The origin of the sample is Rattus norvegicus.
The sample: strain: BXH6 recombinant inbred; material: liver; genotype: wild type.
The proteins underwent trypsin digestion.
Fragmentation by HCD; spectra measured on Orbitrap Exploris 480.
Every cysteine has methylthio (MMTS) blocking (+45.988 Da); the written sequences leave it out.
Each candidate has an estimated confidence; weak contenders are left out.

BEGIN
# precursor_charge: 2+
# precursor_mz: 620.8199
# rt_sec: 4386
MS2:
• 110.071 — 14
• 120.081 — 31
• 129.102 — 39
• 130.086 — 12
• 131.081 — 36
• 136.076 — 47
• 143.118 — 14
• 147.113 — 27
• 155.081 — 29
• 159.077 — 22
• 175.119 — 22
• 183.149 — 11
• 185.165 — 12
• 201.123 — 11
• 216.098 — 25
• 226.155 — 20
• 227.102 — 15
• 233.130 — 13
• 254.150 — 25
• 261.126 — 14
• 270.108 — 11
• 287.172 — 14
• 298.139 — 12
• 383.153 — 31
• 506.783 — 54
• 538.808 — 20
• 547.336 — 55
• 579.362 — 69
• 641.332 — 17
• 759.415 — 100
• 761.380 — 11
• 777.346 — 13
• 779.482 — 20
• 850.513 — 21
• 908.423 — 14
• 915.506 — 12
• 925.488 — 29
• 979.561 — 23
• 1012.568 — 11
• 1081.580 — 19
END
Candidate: (ac)-ADPGVPDPFKR [secure]
PTMs: acetylation on the N-terminus
Elemental formula: C56H85N15O17
Monoisotopic mass: 1239.6248 Da
Mass error: +0.4 ppm
Explained intensity: 35%
Bonds covered: 6 of 10
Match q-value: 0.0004
Source protein: Similar to human chromosome 1 open reading frame 50 (C5h1orf50, D4A7G9)
Species: Rattus norvegicus
Fragment annotation: F immonium 120.081 | y1 175.119 | int(PGV) 254.150 | int(DPG) 270.108 | a3 298.139 | b4 383.153 | y9^2+ 506.783 | y4 547.336 | y6 759.415 | y8 915.506